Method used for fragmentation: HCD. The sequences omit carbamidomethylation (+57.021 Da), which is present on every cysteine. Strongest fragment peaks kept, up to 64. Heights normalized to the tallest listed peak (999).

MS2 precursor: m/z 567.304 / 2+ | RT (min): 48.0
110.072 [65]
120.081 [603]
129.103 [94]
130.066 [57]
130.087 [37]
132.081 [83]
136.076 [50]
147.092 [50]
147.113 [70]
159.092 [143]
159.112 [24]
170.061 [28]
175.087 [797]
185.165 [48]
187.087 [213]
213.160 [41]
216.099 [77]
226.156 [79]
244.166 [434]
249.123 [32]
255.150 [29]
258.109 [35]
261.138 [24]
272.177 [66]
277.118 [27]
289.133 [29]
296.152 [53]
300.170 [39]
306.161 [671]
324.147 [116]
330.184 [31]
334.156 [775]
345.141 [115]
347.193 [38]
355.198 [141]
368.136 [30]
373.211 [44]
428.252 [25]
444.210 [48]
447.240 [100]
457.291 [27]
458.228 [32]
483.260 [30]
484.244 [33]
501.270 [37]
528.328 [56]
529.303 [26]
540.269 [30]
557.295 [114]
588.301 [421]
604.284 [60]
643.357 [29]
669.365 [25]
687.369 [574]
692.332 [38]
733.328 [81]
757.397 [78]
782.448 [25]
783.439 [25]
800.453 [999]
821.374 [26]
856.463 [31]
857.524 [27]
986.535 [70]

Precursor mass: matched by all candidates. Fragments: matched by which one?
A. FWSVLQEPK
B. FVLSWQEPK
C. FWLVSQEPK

C, FWLVSQEPK.

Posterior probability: 99%
Annotation: 120.081 = immonium F, 129.103 = y1-18, 130.087 = y1-17, 147.113 = y1, 159.092 = immonium W, 185.165 = internal LV-28, 213.160 = internal LV, 216.099 = internal SQ, 226.156 = y2-18, 244.166 = y2, 258.109 = internal QE, 272.177 = internal WL-28, 300.170 = internal WL, 306.161 = a2, 334.156 = b2, 345.141 = internal SQE, 355.198 = y3-18, 373.211 = y3, 428.252 = internal LVSQ, 444.210 = internal VSQE, 447.240 = b3, 483.260 = y4-18, 484.244 = y4-17, 501.270 = y4, 588.301 = y5, 669.365 = y6-18, 687.369 = y6, 782.448 = y7-18, 800.453 = y7, 986.535 = y8